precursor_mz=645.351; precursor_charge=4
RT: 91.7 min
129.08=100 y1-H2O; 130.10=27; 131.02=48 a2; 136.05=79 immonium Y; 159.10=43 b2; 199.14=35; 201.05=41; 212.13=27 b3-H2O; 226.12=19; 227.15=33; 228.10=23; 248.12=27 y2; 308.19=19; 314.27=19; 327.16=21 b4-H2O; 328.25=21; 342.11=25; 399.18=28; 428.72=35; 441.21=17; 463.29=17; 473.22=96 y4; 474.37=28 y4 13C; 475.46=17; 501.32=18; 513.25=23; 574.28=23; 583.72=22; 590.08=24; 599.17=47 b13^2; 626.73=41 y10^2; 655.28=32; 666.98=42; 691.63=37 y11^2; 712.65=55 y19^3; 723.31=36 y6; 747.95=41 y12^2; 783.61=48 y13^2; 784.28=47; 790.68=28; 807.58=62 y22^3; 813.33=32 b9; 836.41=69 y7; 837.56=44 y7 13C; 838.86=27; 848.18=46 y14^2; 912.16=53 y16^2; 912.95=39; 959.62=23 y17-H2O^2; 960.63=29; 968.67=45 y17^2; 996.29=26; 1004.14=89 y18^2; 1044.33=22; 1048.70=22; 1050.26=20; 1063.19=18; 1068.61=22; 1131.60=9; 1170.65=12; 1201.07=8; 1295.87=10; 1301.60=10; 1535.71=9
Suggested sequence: ASADVKALGAEALERLFLSYPQTK
Assignment confidence: 99%
Next best: -
Elemental formula: C116H188N30O36
Monoisotopic mass: 2577.3803 Da
Share of listed intensity explained: 57%
Cleavages seen: 15 of 23
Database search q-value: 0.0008
Residues the ladder does not order: A1-S2, A3-V5, R15-F17, S19-Y20, P21-Q22, T23-K24

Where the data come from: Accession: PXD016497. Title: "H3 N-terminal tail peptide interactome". Species sampled: Xenopus laevis. Sample details: material: egg extract; extract: biotinylated H3.3 N-terminal tail peptide pull-down, streptavidin beads. The proteins were cleaved with trypsin. Fragment spectra were generated by HCD and measured on Orbitrap Fusion. The fragment scans are low resolution (about ±0.5 m/z).